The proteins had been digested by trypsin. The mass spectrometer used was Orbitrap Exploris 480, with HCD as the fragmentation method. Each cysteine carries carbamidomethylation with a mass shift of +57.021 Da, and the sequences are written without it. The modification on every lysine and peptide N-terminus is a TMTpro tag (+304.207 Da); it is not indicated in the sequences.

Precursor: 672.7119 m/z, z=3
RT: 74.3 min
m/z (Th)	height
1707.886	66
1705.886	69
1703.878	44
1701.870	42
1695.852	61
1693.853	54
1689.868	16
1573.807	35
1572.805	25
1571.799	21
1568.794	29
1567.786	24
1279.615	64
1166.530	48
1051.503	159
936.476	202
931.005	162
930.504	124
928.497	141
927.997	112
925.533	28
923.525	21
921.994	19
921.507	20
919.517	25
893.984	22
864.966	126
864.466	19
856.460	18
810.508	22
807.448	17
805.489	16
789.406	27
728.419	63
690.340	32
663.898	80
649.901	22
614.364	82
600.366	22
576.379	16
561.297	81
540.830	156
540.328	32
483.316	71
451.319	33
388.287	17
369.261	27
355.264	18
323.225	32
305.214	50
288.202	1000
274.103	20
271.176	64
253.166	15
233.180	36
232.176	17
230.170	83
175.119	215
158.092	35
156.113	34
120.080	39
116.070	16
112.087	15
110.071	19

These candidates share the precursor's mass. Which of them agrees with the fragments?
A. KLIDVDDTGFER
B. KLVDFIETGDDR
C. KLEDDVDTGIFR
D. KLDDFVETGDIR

D, namely KLDDFVETGDIR. b and y ions that find a matching peak: 5 for A, 5 for B, 6 for C and 18 for D.

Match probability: 99%
Peak labels:
288.202  y2
175.119  y1
936.476  y8
1051.503  y9
540.830  b4^2
864.966  b10^2
614.364  b5^2
561.297  y5
663.898  b6^2
483.316  b3^2
1279.615  y11
271.176  y2-17
728.419  b7^2
305.214  tag ion
1166.530  y10
120.080  immonium F
158.092  y1-17
690.340  y6
789.406  y7
369.261  b1^2
921.507  b11^2
274.103  internal TGD
856.460  b10-17^2
807.448  b9^2
112.087  immonium R-17